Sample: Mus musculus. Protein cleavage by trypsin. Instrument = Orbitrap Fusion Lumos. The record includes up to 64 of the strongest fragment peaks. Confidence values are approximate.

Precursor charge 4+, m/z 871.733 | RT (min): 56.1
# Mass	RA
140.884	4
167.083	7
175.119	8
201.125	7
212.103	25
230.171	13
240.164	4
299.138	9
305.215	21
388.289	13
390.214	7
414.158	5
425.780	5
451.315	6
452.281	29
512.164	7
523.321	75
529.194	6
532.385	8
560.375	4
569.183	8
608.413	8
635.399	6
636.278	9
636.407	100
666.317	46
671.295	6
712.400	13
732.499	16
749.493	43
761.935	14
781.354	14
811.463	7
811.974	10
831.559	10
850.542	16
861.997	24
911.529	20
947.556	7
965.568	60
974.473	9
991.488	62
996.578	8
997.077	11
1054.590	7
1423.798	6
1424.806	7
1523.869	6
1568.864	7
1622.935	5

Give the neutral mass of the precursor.
Mass (neutral) 3482.903 Da, computed as (m/z − 1.00728) × 4.

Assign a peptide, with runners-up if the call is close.
(tmtpro)-FAILTDPNSNDGLVTVVK(tmtpro)PIDFETNR (confidence 0.99)

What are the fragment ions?
175.119 [y1], 201.125 [int VT], 212.103 [int PN], 299.138 [int PNS], 305.215 [tag ion], 390.214 [y3], 452.281 [b1], 523.321 [b2], 608.413 [a3], 636.407 [b3], 666.317 [y5], 712.400 [y9(2+)], 732.499 [int TVVK(tmtpro)], 749.493 [b4], 761.935 [y10(2+)], 781.354 [y6], 811.463 [y11(2+)], 850.542 [b5], 861.997 [y12(2+)], 911.529 [y13(2+)], 947.556 [b6-18], 965.568 [b6], 974.473 [y8-17], 991.488 [y8], 996.578 [y15(2+)], 997.077 [y15(2+)+i], 1423.798 [y9], 1424.806 [y9+i]

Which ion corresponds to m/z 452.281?
That's b1 at m/z 452.281, in other words the first residue (F), charge 1+.

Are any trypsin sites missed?
Missed sites: 0.

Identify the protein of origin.
Cadherin-2 (Cdh2, P15116), residues 431 to 456.